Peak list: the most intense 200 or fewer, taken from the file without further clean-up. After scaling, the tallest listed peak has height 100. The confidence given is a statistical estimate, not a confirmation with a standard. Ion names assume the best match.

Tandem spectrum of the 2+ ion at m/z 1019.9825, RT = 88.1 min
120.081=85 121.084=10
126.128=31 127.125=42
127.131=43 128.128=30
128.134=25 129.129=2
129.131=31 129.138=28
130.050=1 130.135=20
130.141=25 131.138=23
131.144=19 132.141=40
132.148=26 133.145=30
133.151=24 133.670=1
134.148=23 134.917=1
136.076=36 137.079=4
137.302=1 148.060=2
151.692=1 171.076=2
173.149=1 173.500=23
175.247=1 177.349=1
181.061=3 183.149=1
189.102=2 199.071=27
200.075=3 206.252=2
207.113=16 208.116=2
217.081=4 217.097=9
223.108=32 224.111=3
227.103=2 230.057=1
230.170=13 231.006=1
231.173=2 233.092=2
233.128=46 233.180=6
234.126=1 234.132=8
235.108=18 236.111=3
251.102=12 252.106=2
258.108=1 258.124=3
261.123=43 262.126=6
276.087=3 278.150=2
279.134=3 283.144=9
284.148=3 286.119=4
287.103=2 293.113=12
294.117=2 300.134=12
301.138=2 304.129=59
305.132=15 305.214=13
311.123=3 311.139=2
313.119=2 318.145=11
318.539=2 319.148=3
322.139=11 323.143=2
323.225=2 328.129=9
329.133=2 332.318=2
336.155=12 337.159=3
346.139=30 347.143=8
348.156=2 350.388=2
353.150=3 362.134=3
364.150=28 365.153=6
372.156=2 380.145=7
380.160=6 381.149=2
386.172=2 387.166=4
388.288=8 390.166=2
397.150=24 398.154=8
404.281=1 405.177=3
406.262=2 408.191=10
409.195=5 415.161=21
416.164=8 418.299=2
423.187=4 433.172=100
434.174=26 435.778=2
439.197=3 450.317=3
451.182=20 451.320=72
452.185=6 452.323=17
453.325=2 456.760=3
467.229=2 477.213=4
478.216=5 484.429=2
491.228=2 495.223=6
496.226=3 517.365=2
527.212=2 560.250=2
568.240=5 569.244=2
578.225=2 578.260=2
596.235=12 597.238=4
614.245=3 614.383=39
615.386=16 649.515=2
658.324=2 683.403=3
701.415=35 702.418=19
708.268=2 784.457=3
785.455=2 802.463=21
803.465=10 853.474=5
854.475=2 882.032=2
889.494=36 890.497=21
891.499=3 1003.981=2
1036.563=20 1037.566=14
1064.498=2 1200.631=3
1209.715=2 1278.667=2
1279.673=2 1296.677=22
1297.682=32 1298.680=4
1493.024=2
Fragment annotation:
| m/z | ion |
|---|---|
| 120.081 | imm. F |
| 121.084 | imm. F 13C |
| 126.128 | reporter ion |
| 127.125 | reporter ion |
| 127.131 | reporter ion |
| 128.128 | reporter ion |
| 128.134 | reporter ion |
| 129.129 | reporter ion |
| 129.131 | reporter ion |
| 129.138 | reporter ion |
| 130.135 | reporter ion |
| 130.141 | reporter ion |
| 131.138 | reporter ion |
| 131.144 | reporter ion |
| 132.141 | reporter ion |
| 132.148 | reporter ion |
| 133.145 | reporter ion |
| 133.151 | reporter ion |
| 134.148 | reporter ion |
| 136.076 | imm. Y |
| 137.079 | imm. Y 13C |
| 199.071 | b2-18 |
| 200.075 | b2-18 13C |
| 207.113 | int. SF-28 |
| 208.116 | int. SF-28 13C |
| 217.081 | b2 |
| 217.097 | int. SF-18 |
| 223.108 | int. SY-28 |
| 224.111 | int. SY-28 13C |
| 227.103 | int. EP |
| 233.092 | int. SY-18 |
| 233.128 | int. PY-28 |
| 234.132 | int. PY-28 13C |
| 235.108 | int. SF |
| 236.111 | int. SF 13C |
| 251.102 | int. SY |
| 252.106 | int. SY 13C |
| 261.123 | int. PY |
| 262.126 | int. PY 13C |
| 283.144 | int. YF-28 |
| 284.148 | int. YF-28 13C |
| 293.113 | int. YE |
| 294.117 | int. YE 13C |
| 304.129 | int. SFS-18 |
| 305.132 | int. SFS-18 13C |
| 305.214 | cleaved tag |
| 311.139 | int. YF |
| 322.139 | int. SFS |
| 323.143 | int. SFS 13C |
| 336.155 | a3 |
| 337.159 | a3 13C |
| 346.139 | b3-18 |
| 347.143 | b3-18 13C |
| 362.134 | int. SYE-18 |
| 364.150 | b3 |
| 365.153 | b3 13C |
| 372.156 | int. YEP-18 |
| 380.145 | int. SYE |
| 381.149 | int. SYE 13C |
| 390.166 | int. YEP |
| 408.191 | int. PYF |
| 409.195 | int. PYF 13C |
| 423.187 | a4 |
| 433.172 | b4-18 |
| 434.174 | b4-18 13C |
| 451.182 | b4 |
| 451.320 | y1 |
| 452.185 | b4 13C |
| 452.323 | y1 13C |
| 453.325 | y1 13C2 |
| 495.223 | int. PYFS |
| 496.226 | int. PYFS 13C |
| 527.212 | int. FSYE |
| 596.235 | b5-18 |
| 597.238 | b5-18 13C |
| 614.245 | b5 |
| 614.383 | y2 |
| 615.386 | y2 13C |
| 683.403 | y3-18 |
| 701.415 | y3 |
| 702.418 | y3 13C |
| 784.457 | y4-18 |
| 785.455 | y4-18 13C |
| 802.463 | y4 |
| 803.465 | y4 13C |
| 889.494 | y5 |
| 890.497 | y5 13C |
| 891.499 | y5 13C2 |
| 1036.563 | y6 |
| 1037.566 | y6 13C |
| 1278.667 | y8-18 |
| 1279.673 | y8-18 13C |
| 1296.677 | y8 |
| 1297.682 | y8 13C |
| 1298.680 | y8 13C2 |
Peptide matches:
1. (ac)-SSFSYEPYFSTSYK(tmtpro) (very strong, 99%)
PTMs: acetylation on the N-terminus and a TMTpro tag on K14
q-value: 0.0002
Species: Rattus norvegicus

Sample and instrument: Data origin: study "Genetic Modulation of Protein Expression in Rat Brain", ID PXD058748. Source species: Rattus norvegicus. Experimental condition: material: whole brain. Proteolysis: trypsin. For these measurements the instrument was Orbitrap Fusion and fragmentation was done by HCD.